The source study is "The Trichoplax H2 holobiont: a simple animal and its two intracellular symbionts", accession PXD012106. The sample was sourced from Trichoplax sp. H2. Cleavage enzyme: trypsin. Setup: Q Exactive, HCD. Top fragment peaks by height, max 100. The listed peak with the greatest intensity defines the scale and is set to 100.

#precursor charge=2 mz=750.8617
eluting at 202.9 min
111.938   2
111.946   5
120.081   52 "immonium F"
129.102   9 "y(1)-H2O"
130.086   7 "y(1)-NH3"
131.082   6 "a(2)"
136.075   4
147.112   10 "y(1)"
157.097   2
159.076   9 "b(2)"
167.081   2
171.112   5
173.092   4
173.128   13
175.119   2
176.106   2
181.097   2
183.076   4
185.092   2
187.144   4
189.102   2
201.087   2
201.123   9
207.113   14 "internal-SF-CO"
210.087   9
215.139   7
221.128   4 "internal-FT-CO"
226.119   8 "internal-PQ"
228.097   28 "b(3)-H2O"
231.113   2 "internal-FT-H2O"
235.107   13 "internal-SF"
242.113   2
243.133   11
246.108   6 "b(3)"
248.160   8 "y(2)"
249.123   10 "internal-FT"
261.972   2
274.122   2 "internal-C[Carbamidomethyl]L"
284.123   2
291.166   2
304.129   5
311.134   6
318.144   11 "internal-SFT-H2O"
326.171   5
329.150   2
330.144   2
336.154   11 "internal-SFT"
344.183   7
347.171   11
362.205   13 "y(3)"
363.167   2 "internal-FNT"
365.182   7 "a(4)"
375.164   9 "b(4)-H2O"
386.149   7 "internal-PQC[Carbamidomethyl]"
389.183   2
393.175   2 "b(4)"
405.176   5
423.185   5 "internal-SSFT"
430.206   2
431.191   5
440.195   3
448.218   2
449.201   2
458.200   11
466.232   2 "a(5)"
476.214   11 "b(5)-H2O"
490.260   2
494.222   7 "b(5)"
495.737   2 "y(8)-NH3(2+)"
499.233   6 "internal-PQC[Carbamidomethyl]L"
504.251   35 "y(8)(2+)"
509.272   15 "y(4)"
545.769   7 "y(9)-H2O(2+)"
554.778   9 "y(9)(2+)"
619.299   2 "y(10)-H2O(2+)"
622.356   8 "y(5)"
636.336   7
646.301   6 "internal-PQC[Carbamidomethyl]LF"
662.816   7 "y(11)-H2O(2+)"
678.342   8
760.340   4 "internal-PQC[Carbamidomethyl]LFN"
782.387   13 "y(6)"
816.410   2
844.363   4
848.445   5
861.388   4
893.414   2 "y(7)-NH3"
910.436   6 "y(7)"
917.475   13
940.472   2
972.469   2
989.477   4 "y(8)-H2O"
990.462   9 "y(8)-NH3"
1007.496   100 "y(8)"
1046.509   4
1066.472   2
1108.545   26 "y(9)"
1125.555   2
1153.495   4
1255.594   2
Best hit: ASSFTPQC[Carbamidomethyl]LFNTK [almost certain]
Mods: carbamidomethylation on C8
Elemental formula: C66H101N17O21S
Precursor error: +0.7 ppm
Bonds covered: 11 of 12
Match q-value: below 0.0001
Observed mass: 1499.709 Da
Another precursor seems to contribute: LPTGEIQSNPSFEGLSTSNAAK, charge 3, m/z 750.04; its peaks: 490.26 is y(5) | 678.34 is y(7) | 848.45 is y(9) | 940.47 is b(9)